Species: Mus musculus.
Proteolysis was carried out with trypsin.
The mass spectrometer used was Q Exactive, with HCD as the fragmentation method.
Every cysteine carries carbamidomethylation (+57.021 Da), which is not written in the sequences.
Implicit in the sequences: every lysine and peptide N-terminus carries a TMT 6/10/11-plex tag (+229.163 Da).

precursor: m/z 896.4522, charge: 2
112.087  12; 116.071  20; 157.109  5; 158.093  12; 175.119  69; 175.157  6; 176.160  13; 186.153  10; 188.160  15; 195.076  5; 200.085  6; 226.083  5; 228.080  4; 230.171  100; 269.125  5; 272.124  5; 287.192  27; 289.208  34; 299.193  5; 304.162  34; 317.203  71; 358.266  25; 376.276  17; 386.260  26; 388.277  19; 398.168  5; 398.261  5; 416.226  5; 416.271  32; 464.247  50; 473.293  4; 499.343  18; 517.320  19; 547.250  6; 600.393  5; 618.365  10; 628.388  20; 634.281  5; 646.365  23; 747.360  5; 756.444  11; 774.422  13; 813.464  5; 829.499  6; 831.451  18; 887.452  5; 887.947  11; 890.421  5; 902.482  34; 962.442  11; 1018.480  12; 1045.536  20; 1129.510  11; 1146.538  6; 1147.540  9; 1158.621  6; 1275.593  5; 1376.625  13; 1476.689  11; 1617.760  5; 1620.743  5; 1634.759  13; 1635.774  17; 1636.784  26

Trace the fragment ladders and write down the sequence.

Precursor m/z 896.4522 at 2+ works out to 1790.890 Da neutral mass.

y-ion series, C-terminus onward, starting at 19.018 (water plus a proton):
y1 175.119: +156.101 = R
y2 304.162: +129.043 = E
y4 547.250: +243.088 = possibly D + Q, or E + N, or G + W
y5 634.281: +87.031 = S
y6 747.360: +113.079 = L/I
y7 890.421: +143.061 = E(+14.02)
y? 1018.480: +128.059 = possibly Q, or A + G
y? 1146.538: +128.058 = Q
y? 1275.593: +129.055 = E
y? 1376.625: +101.032 = T
Gap from the last y ion to MH+: 415.27 = possibly S + V, after taking off the terminal +229.16

b ladder, read from the N-terminal end, beginning with a proton (1.007):
b1 317.203: +316.196 = S with the terminal +229.16
b2 416.271: +99.068 = V
b3 517.320: +101.049 = T
b4 646.365: +129.045 = E
b5 774.422: +128.057 = Q
b6 831.451: +57.029 = G
b7 902.482: +71.031 = A
b8 1045.536: +143.054 = E(+14.02)
b9 1158.621: +113.085 = L/I

These singly charged ions give only part of the sequence: SVTEQGAE[+14.0157]LS[243.088 Da]ER. Mass does not tell L from I, so L stands for either.

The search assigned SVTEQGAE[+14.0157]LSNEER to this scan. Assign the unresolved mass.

243.088: NE, 243.086 by calculation
Calculated mass 1790.885 Da; observed 1790.890 Da.

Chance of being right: 90%
Interpreted peaks: y1 at 175.119 | y2 at 304.162 | y4 at 547.250 | y5 at 634.281 | y6 at 747.360 | y7 at 890.421 | y9 at 1018.480 | y10 at 1146.538 | y11 at 1275.593 | y12 at 1376.625 | b1 at 317.203 | b2 at 416.271 | b3 at 517.320 | b4 at 646.365 | b5 at 774.422 | b6 at 831.451 | b7 at 902.482 | b8 at 1045.536 | b9 at 1158.621 | y1-H2O at 157.109 | y1-NH3 at 158.093 | y10-NH3 at 1129.510 | b2-H2O at 398.261 | a1 at 289.208 | a2 at 388.277 | a4 at 618.365 | prec-H2O 2+ at 887.452 | prec-NH3 2+ at 887.947 | int. GAE[+14.0157] at 272.124 | immonium R-NH3 at 112.087 | tag ion at 230.171